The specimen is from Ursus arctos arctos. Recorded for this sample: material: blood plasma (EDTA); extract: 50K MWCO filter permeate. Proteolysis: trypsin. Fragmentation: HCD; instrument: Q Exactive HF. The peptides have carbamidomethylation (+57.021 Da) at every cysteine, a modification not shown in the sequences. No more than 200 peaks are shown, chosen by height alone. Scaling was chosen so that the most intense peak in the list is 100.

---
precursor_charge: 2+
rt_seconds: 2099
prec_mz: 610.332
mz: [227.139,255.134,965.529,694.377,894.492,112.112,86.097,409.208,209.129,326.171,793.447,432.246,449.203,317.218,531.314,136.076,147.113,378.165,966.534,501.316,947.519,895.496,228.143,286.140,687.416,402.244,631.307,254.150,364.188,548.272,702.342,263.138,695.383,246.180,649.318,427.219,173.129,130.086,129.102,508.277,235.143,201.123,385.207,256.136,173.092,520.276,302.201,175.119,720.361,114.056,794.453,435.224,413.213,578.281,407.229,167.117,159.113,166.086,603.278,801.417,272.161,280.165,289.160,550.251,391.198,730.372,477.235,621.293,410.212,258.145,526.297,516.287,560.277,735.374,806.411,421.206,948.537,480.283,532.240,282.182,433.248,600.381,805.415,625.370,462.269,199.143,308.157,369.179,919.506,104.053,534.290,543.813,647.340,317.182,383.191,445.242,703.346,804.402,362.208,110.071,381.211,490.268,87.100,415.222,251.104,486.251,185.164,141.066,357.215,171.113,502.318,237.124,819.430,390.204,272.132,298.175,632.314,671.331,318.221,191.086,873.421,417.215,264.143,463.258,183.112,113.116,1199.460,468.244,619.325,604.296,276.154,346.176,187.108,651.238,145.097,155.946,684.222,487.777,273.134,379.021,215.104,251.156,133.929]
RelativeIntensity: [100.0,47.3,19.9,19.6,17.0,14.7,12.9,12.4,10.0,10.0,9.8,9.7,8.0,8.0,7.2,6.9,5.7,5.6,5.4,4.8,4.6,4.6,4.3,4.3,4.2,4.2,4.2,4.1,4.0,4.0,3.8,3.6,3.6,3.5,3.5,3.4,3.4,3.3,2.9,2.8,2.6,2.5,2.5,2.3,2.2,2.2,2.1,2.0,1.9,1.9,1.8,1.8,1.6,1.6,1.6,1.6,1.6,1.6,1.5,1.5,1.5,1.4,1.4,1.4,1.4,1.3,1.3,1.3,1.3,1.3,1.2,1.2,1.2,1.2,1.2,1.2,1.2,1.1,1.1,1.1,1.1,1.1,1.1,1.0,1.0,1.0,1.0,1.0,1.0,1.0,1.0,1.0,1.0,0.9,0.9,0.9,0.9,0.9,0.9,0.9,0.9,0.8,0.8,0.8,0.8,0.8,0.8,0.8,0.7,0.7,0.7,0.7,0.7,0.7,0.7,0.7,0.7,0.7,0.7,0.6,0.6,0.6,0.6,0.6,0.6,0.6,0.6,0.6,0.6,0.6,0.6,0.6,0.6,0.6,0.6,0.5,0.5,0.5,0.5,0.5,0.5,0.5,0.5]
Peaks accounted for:
86.097	immonium L/I
87.100	immonium L/I+i
114.056	a1
129.102	y1-H2O
130.086	y1-NH3
136.076	immonium Y
145.097	internal AT-CO
147.113	y1
171.113	internal AV
173.092	internal AT
173.129	internal TV-CO
183.112	internal TV-H2O
187.108	internal VD-CO
201.123	internal TV
215.104	internal VD
227.139	a2
228.143	a2+i
235.143	internal VY-CO
237.124	b2-H2O
246.180	y2
254.150	internal ATV-H2O
255.134	b2
256.136	b2+i
263.138	internal VY
264.143	internal VY+i
272.161	internal ATV
286.140	internal VDA
298.175	a3
308.157	b3-H2O
317.218	y3
318.221	y3+i
326.171	b3
346.176	internal TVY-H2O
362.208	internal VYV
364.188	internal TVY
378.165	internal YVD
385.207	internal VDAV
409.208	b4-H2O
410.212	b4-H2O+i
415.222	y4-NH3
427.219	b4
432.246	y4
433.248	y4+i
435.224	internal ATVY
449.203	internal YVDA
463.258	internal TVYV
477.235	internal VYVD
508.277	b5-H2O
531.314	y5
694.377	y6
695.383	y6+i
793.447	y7
794.453	y7+i
894.492	y8
895.496	y8+i
947.519	y9-H2O
965.529	y9
966.534	y9+i
Peptide matches:
  [Delta:H(2)C(2)]-DLATVYVDAVK | 0.80
Observed mass: 1218.649 Da